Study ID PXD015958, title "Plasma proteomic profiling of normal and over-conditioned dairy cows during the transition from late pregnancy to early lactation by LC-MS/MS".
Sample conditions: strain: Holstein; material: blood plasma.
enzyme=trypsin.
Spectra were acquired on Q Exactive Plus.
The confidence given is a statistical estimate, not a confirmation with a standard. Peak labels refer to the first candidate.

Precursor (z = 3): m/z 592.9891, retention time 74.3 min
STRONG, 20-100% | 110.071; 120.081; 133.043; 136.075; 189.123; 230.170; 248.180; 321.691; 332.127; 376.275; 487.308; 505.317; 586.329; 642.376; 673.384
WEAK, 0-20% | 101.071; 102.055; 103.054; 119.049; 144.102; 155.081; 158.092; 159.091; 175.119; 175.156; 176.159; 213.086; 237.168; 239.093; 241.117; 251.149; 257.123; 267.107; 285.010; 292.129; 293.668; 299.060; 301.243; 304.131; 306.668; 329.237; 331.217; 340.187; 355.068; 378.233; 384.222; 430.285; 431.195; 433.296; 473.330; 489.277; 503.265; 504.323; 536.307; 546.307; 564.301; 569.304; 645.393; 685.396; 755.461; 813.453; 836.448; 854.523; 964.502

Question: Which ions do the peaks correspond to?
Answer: 136.075 is imm Y, 230.170 is intact tag, 586.329 is y6, 673.384 is b4, 487.308 is b3, 175.119 is y1, 159.091 is imm W, 645.393 is a4, 101.071 is imm Q, 836.448 is b5, 685.396 is y7, 293.668 is y6^2, 964.502 is b6, 331.217 is b1, 430.285 is b2, 569.304 is y6-17, 813.453 is y8, 489.277 is y5, 158.092 is y1-17

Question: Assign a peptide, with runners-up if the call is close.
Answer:
  [+229.1629]-TVGWYQQVPGSGLR | near certain

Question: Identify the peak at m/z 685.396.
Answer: m/z 685.396 = y7; the last 7 residues (VPGSGLR), charge 1+.

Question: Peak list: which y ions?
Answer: y1, y5, y6, y7 and y8.

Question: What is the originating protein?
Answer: Ig lamda chain variable region (A0A6B9SCG2), residues 35 to 48.